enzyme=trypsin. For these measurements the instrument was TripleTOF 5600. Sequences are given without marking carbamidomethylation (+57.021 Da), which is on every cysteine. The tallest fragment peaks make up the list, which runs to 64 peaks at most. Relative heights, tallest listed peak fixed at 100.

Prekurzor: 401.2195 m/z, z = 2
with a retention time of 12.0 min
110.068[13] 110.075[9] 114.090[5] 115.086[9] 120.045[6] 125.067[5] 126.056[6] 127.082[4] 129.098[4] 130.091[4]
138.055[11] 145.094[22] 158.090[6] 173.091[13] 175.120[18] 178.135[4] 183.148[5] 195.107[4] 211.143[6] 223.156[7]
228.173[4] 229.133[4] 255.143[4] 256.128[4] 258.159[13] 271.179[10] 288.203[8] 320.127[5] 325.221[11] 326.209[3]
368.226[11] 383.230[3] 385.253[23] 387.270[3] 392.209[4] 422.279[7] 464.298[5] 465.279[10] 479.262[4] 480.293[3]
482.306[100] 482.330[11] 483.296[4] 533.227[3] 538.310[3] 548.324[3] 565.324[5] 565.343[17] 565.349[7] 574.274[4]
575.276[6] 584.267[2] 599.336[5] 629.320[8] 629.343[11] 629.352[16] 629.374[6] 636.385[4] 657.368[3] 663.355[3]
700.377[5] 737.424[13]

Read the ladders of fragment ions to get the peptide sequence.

The precursor is at m/z 401.2195, its charge is 2+, and its neutral mass is 800.424 Da.

y series, read from the C-terminus, starting from water plus a proton (19.018):
y1 175.120: +156.102 = R
y2 288.203: +113.083 = L/I
y3 385.253: +97.050 = P
y4 482.306: +97.053 = P
y5 629.343: +147.037 = M(+15.99)
y6 700.377: +71.034 = A
The gap from the last y ion to the whole peptide (MH+) is 101.05, which corresponds to T

b series, read from the N-terminus, starting from a proton (1.007):
b2 173.091: +172.084 = a gap (could be A + T, in either order)
b3 320.127: +147.036 = M(+15.99)

TAM(+15.99)PPLR, calculated mass 800.421 Da, is the peptide that was matched. Caveat: nothing in these steps tells L from I.

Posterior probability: 0.99
Peaks accounted for:
145.094	a2
158.090	y1-NH3
173.091	b2
175.120	y1
183.148	internal PL-CO
211.143	internal PL
256.128	b3-CH4SO
271.179	y2-NH3
288.203	y2
320.127	b3
368.226	y3-NH3
385.253	y3
392.209	parent-H2O 2+
464.298	y4-H2O
465.279	y4-NH3
482.306	y4
565.343	y5-CH4SO
629.343	y5
636.385	y6-CH4SO
700.377	y6